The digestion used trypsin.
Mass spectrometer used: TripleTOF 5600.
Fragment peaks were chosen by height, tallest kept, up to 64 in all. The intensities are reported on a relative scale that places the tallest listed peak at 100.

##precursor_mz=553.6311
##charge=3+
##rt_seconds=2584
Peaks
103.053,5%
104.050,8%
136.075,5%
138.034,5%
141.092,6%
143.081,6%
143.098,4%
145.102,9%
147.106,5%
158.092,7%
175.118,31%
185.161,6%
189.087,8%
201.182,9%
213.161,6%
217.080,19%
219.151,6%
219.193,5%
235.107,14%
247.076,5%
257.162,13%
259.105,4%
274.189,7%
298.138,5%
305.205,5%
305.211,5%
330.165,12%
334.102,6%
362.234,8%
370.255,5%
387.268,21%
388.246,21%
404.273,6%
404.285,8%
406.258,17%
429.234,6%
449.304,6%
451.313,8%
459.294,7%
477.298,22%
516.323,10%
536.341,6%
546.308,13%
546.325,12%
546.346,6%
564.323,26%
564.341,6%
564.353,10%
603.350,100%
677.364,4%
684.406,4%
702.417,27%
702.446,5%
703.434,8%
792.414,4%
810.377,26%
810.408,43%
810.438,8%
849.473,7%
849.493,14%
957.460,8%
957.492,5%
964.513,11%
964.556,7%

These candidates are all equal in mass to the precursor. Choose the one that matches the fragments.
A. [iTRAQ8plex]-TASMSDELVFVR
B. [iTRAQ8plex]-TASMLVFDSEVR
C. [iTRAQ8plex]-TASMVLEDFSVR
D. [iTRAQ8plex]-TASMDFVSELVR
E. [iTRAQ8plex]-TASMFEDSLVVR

Final answer: D, [iTRAQ8plex]-TASMDFVSELVR.

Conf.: 99%
Ions assigned: 175.118 is y1 | 274.189 is y2 | 387.268 is y3 | 516.323 is y4 | 603.350 is y5 | 702.417 is y6 | 849.473 is y7 | 964.513 is y8 | 406.258 is b1 | 477.298 is b2 | 564.323 is b3 | 810.408 is b5 | 957.460 is b6 | 158.092 is y1-NH3 | 257.162 is y2-NH3 | 684.406 is y6-H2O | 459.294 is b2-H2O | 546.325 is b3-H2O | 677.364 is b4-H2O | 449.304 is a2 | 536.341 is a3 | 213.161 is int LV | 247.076 is int MD | 330.165 is int SEL | 429.234 is int VSEL | 305.211 is tag ion